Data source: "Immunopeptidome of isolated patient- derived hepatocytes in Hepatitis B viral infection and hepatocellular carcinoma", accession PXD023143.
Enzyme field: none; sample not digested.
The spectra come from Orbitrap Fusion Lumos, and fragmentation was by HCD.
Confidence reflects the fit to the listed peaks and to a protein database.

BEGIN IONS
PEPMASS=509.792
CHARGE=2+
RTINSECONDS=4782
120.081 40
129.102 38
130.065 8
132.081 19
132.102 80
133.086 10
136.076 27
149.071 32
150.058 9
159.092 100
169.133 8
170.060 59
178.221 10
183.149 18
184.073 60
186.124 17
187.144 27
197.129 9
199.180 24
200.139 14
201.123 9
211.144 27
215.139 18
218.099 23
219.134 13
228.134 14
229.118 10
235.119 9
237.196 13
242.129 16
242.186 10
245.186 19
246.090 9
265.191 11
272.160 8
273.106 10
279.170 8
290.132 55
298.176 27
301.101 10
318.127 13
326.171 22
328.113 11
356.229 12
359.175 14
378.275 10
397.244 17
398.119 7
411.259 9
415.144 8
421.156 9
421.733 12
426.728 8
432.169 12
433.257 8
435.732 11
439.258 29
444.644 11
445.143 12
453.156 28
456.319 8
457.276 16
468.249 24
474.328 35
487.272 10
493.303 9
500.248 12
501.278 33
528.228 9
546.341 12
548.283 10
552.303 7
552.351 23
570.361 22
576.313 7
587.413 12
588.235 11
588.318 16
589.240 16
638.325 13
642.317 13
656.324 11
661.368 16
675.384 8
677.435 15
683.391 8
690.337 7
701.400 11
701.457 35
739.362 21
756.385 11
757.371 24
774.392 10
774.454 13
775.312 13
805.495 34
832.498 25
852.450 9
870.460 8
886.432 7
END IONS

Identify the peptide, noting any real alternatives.
1. WMNIKTIL - 99%

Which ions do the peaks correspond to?
mz,ion
132.10,y1
245.19,y2
474.33,y4
587.41,y5
701.46,y6
832.50,y7
318.13,b2
432.17,b3
774.39,b6
456.32,y4-H2O
415.14,b3-NH3
528.23,b4-NH3
656.32,b5-NH3
756.39,b6-H2O
757.37,b6-NH3
870.46,b7-NH3
435.73,b7-NH3++
290.13,a2
501.28,precursor-NH3++
356.23,int. NIK
359.18,int. MNI
457.28,int. NIKT
487.27,int. MNIK
159.09,immonium W

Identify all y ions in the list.
y1, y2, y4, y5, y6 and y7.

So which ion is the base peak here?
You are looking at immonium W at m/z 159.092, which corresponds to the immonium ion of tryptophan.

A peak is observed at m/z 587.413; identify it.
For m/z 587.413, the assignment is y5: the last 5 residues (IKTIL), charge 1+.